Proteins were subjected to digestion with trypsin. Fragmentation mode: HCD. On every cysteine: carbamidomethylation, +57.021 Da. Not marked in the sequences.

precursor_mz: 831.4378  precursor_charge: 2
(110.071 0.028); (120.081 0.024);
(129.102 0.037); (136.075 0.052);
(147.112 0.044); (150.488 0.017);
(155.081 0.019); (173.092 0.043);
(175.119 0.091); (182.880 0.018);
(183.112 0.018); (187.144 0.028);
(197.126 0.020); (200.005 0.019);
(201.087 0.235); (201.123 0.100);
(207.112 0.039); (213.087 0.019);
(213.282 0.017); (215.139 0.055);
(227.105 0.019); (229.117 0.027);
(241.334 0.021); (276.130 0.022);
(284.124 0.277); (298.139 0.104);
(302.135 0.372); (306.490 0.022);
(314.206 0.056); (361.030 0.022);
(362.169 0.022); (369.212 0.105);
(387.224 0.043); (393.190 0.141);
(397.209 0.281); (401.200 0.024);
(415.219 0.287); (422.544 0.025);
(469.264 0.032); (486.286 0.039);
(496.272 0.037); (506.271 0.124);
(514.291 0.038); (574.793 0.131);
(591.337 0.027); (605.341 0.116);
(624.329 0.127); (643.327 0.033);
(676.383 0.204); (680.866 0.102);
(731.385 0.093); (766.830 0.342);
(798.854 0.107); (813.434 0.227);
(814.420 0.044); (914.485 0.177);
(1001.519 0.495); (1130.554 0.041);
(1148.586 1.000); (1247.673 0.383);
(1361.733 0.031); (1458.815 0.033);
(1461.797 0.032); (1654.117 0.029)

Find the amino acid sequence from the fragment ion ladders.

Precursor: m/z 831.4378; charge: 2+; neutral mass: 1660.861 Da.

y ions: C-terminus first, starting mass water plus a proton (19.018):
y1 175.119: +156.101 = R
y3 393.190: +218.071 = perhaps A + M(+15.99), or M + S (order unknown)
y4 506.271: +113.081 = L/I
y5 605.341: +99.070 = V
y6 676.383: +71.042 = A
y7 813.434: +137.051 = H
y8 914.485: +101.051 = T
y9 1001.519: +87.034 = S
y10 1148.586: +147.067 = F
y11 1247.673: +99.087 = V
y13 1461.797: +214.124 = perhaps L/I + T (order unknown)
MH+ - last y ion: 200.07 = perhaps A + E (order unknown)

For the b series, read from the N-terminus and start from a proton (1.007):
b2 201.087: +200.080 = perhaps A + E (order unknown)
b3 302.135: +101.048 = T
b4 415.219: +113.084 = L/I
b5 514.291: +99.072 = V

From these steps alone: [gap 200.080]TLVFSTHAVL[gap 218.071]R. Leu and Ile weigh the same, so both are written L.

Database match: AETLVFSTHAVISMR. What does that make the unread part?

- AE: calculated 200.080, observed 200.080
- SM: calculated 218.073, observed 218.071
Calculated mass 1660.861 Da; observed 1660.861 Da.

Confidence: 0.99
Assignments: 175.119 -> y_1, 393.190 -> y_3, 506.271 -> y_4, 605.341 -> y_5, 676.383 -> y_6, 813.434 -> y_7, 914.485 -> y_8, 1001.519 -> y_9, 1148.586 -> y_10, 574.793 -> y_10²⁺, 1247.673 -> y_11, 624.329 -> y_11²⁺, 680.866 -> y_12²⁺, 1461.797 -> y_13, 731.385 -> y_13²⁺, 201.087 -> b_2, 302.135 -> b_3, 415.219 -> b_4, 514.291 -> b_5, 284.124 -> b_3-H2O, 397.209 -> b_4-H2O, 496.272 -> b_5-H2O, 173.092 -> a_2, 387.224 -> a_4, 183.112 -> internal IS-H2O, 187.144 -> internal TL-CO, 197.126 -> internal TL-H2O, 201.123 -> internal IS, 215.139 -> internal TL, 314.206 -> internal TLV, 110.071 -> imm(H), 120.081 -> imm(F)